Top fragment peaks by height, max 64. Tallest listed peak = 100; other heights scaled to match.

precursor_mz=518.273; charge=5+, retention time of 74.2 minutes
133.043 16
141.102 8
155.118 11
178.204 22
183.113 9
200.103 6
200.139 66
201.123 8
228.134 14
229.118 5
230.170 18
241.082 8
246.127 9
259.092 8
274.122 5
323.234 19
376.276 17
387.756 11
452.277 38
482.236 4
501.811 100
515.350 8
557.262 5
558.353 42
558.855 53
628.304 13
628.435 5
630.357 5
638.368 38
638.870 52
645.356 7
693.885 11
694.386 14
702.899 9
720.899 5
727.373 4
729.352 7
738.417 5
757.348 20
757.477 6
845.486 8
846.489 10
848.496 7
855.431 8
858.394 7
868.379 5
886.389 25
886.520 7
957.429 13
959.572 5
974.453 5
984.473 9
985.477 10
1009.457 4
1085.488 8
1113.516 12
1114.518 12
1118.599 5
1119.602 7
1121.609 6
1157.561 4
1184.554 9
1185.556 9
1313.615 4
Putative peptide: NIEDRVQEEAQC(cam)LVEELRK(tmt) [secure, 99%]
Mods: carbamidomethylation on C12 and a TMT 6/10/11-plex tag on K19; Molecular formula: C105[13C]4H184N31[15N]O38S; Calculated monoisotopic mass: 2586.3275 Da; Explained intensity: 74%; Bonds covered: 14 of 18; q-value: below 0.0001; Order not fixed by the main ion series: N1-I2, E3-R5, L17-R18
Peak identities: 376.276 -> y1; 323.234 -> y3 2+; 387.756 -> y4 2+; 452.277 -> y5 2+; 501.811 -> y6 2+; 558.353 -> y7 2+; 638.368 -> y8 2+; 228.134 -> b2; 628.304 -> b5; 727.373 -> b6; 855.431 -> b7; 984.473 -> b8; 1113.516 -> b9; 557.262 -> b9 2+; 1184.554 -> b10; 515.350 -> y2-NH3; 628.435 -> y3-NH3; 757.477 -> y4-NH3; 886.520 -> y5-NH3; 693.885 -> y9-NH3 2+; 200.139 -> a2; 200.103 -> internal-AQ; 201.123 -> internal-VE-CO; 229.118 -> internal-VE; 241.082 -> internal-EE-H2O; 246.127 -> internal-C(cam)L-CO; 259.092 -> internal-EE; 274.122 -> internal-C(cam)L; 133.043 -> immonium C(cam); 230.170 -> whole tag; 558.855 -> y7 2+ iso1; 638.870 -> y8 2+ iso1; 694.386 -> y9-NH3 2+ iso1; 985.477 -> b8 iso1; 1114.518 -> b9 iso1; 1185.556 -> b10 iso1

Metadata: The biological material was derived from Mus musculus. Experimental condition: run type: fraction series; material: liver; genotype: Hlcs floxed; time: 24 h fasted; tmt mix: eGFP-injected control and iCre-injected Hlcs liver knockout; fraction: 20. Cleaved with trypsin. For these measurements the instrument was Orbitrap Fusion Lumos and fragmentation was done by HCD.